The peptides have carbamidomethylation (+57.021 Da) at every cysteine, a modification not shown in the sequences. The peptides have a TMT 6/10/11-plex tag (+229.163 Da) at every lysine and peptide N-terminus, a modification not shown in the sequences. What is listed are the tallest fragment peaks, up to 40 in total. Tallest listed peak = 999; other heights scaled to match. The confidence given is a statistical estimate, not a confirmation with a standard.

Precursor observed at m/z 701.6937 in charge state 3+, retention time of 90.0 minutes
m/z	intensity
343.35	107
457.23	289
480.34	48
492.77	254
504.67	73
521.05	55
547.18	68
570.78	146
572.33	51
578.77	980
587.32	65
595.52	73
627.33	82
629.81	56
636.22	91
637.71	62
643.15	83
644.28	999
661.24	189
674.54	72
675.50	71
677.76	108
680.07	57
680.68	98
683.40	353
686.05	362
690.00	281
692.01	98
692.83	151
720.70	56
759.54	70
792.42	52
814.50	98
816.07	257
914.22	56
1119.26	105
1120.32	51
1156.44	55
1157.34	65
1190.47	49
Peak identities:
816.07: y7
1119.26: y10 +GDM
1190.47: y11 +A
595.52: y11²⁺
686.05: b5
457.23: b7²⁺ +QV
492.77: b8²⁺ +A
521.05: b9²⁺ +G
1156.44: b10 +D
578.77: b10²⁺
644.28: b11²⁺ +M
636.22: y12-H2O²⁺
814.50: y15-NH3²⁺ or b6
1120.32: y10+i
Plausible peptides:
* TGAQVQVAGDMLPNSTER (90%)
Chemical formula: C84[13C]4H148N25[15N]O31S; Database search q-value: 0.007; Measured neutral mass: 2102.059 Da; Cleavage: one end was not made by the enzyme; Order not fixed by the main ion series: T1-V5, Q6-V7, L12-R18

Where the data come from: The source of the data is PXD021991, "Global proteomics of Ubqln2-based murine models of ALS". Species in the dataset: Homo sapiens and Mus musculus. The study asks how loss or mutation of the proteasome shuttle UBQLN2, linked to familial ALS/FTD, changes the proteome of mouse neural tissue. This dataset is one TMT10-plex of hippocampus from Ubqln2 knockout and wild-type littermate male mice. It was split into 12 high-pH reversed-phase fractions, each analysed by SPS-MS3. Experimental condition: material: hippocampus; tmt channels: Ubqln2 knockout and wild type littermates mixed; method: TMT10-plex SPS-MS3, Orbitrap Fusion; fraction: 12. The digest was prepared with trypsin. Note that fragmentation was by CID. Fragment m/z values are accurate only to about 0.5.